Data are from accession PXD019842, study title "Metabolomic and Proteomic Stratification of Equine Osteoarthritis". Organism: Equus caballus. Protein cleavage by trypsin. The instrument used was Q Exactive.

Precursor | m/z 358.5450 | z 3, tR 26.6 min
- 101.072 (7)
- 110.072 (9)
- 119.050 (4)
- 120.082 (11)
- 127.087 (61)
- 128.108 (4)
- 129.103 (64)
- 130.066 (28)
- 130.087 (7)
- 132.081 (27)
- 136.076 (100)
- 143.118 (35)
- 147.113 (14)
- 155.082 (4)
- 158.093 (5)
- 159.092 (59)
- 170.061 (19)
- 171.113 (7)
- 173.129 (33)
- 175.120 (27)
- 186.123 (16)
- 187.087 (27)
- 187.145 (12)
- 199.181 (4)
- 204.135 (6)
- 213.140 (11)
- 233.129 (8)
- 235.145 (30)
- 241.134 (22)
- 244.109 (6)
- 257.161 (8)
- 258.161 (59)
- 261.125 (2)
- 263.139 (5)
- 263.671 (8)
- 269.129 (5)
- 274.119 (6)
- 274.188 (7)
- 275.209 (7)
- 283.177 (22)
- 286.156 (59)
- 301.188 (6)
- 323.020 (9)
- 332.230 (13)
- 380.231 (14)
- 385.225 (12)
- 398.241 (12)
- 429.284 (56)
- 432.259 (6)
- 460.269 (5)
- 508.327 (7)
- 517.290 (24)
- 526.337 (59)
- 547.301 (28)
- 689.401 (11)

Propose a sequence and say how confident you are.
VWVYPPGKK
Estimated confidence: 98%

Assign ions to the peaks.
127.09: internal PG-CO | 129.10: y1-H2O | 130.09: y1-NH3 | 136.08: immonium Y | 147.11: y1 | 155.08: internal PG | 159.09: immonium W | 186.12: internal GK | 233.13: internal YP-CO | 235.15: internal VY-CO | 258.16: a2 | 261.13: internal YP | 263.14: internal VY | 263.67: y5^2+ | 275.21: y2 | 283.18: internal PGK | 286.16: b2 | 332.23: y3 | 380.23: internal PPGK | 385.23: b3 | 429.28: y4 | 526.34: y5 | 689.40: y6

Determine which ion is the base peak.
That's immonium Y at m/z 136.076, in other words the immonium ion of tyrosine.

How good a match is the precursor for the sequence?
Error +5.8 ppm vs. calculated m/z 358.5429.

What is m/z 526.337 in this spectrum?
The ion at m/z 526.337 is y5, corresponding to the last 5 residues (PPGKK), charge 1+.

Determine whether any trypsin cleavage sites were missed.
Missed sites: 1, after K8.